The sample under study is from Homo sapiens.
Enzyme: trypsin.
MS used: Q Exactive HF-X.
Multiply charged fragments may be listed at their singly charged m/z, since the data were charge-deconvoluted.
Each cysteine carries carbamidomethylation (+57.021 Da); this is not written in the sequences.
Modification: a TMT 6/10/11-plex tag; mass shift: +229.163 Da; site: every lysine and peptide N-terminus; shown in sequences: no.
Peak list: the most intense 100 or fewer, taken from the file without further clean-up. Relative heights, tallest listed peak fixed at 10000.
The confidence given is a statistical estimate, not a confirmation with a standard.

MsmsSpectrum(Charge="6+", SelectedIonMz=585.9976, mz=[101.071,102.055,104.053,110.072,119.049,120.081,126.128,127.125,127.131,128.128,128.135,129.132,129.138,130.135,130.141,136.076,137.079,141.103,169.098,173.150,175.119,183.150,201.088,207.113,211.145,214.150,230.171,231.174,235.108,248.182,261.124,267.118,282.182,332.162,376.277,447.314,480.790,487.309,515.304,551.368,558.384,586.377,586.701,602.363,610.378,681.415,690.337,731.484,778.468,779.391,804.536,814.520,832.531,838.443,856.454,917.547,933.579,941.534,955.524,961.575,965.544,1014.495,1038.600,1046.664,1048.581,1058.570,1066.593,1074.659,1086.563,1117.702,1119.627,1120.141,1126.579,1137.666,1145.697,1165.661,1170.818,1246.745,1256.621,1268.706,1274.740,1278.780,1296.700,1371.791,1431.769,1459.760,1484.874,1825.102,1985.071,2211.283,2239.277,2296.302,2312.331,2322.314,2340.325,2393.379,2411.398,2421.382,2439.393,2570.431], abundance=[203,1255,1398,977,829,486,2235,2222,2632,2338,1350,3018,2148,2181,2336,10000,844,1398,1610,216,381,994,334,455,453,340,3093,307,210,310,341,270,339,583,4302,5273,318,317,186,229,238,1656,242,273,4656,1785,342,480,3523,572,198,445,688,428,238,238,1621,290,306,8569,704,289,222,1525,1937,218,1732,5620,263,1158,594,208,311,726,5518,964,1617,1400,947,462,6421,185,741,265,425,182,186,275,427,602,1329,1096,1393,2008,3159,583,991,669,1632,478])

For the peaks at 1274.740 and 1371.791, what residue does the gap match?
That is a gap of 97.051, so it matches proline (P) (residue mass 97.053).

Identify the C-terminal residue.
K = lysine.

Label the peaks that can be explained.
376.28 = y1+ +K | 447.31 = y2+ +A | 610.38 = y3+ +Y | 681.42 = y4+ +A | 778.47 = y5+ +P | 941.53 = y6+ +Y | 731.48 = b3+ +SGK | 832.53 = b4+ +T | 961.58 = b5+ +E | 1074.66 = b6+ +L | 1145.70 = b7+ +A | 1274.74 = b8+ +E | 1371.79 = b9+ +P | 1484.87 = b10+ +I | 1825.10 = b13+ +AIR | 2239.28 = b17+ | 2340.33 = b18+ +T | 2439.39 = b19+ +V | 2570.43 = b20+ +M | 814.52 = b4-H2O+ | 2322.31 = b18-H2O+ | 2421.38 = b19-H2O+ | 804.54 = a4+ | 933.58 = a5+ | 1046.66 = a6+ | 1117.70 = a7+ | 1246.75 = a8+ | 2211.28 = a17+ | 2312.33 = a18+ | 2411.40 = a19+ | 141.10 = internal PA-CO | 169.10 = internal PA | 183.15 = internal PI-CO | 201.09 = internal AE | 207.11 = internal AY-CO | 211.15 = internal PI | 235.11 = internal AY | 261.12 = internal YP | 282.18 = internal PIA | 332.16 = internal YPA | 551.37 = internal PIAIR | 102.06 = imm. E | 104.05 = imm. M | 136.08 = imm. Y | 230.17 = cleaved tag | 126.13 = reporter ion | 127.13 = reporter ion | 127.13 = reporter ion | 128.13 = reporter ion | 128.14 = reporter ion | 129.13 = reporter ion | 129.14 = reporter ion | 130.14 = reporter ion | 130.14 = reporter ion | 137.08 = imm. Y M+1 | 231.17 = cleaved tag M+1

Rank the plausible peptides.
SGKTELAEPIAIRPTSETVMYPAYAK
Match confidence: 99%
Next best: none

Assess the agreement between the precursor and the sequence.
m/z (calc) = 585.9975; error = +0.2 ppm.